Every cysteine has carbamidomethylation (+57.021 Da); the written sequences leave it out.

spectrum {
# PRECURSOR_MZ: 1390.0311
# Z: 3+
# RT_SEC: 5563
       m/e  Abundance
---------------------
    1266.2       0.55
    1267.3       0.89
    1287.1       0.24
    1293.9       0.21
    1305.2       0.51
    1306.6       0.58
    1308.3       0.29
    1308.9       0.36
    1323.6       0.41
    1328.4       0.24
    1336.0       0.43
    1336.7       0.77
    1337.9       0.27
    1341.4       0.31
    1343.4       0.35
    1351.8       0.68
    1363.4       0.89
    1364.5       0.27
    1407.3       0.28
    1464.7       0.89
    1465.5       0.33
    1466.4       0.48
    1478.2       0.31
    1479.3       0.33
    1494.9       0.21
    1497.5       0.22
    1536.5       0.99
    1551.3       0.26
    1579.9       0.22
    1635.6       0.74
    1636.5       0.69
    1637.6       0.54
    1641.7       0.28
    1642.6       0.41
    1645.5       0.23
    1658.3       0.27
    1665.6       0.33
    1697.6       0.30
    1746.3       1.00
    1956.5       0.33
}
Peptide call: not identified

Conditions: Peptides were produced with trypsin as the protease. Fragmentation | CID. Fragment m/z values are accurate only to about 0.5.